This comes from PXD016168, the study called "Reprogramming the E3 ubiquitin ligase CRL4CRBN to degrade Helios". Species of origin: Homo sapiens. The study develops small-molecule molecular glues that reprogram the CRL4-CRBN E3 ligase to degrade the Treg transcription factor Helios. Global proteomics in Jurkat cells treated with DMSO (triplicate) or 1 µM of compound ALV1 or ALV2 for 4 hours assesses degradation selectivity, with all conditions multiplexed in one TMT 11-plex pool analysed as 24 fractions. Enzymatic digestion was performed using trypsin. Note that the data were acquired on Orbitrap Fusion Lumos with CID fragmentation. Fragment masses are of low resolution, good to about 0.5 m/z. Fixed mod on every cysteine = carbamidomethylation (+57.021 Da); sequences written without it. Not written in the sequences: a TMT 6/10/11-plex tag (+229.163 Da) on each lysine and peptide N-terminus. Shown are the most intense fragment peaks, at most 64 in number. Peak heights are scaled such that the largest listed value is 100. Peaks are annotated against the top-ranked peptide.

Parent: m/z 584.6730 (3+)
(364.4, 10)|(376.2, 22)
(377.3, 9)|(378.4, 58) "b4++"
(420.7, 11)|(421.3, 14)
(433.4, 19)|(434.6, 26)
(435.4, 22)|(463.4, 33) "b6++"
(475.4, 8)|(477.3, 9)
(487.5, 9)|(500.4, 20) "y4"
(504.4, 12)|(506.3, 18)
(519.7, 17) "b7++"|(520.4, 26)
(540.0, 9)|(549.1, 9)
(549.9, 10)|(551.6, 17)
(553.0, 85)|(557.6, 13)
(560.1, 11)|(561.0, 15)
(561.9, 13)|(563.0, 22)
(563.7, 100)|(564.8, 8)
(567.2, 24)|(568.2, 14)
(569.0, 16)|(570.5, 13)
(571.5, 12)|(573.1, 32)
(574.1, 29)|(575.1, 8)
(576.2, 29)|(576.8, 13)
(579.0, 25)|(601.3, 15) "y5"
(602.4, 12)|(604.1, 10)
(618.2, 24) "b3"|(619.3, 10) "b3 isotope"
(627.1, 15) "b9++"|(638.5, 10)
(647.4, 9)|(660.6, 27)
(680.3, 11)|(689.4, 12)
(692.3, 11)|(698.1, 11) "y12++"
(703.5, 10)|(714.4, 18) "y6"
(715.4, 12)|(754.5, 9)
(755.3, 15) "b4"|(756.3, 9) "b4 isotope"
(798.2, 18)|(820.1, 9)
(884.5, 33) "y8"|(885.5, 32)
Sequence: QLM[Oxidation]HLGLLTPVER
Match confidence: 0.95
Chemical formula: C75[13C]4H135N20[15N]O21S; Error: +0.3 ppm; Backbone bonds with an ion: 8 of 12; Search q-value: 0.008; Protein's organism: Homo sapiens; Neutral mass: 1750.997 Da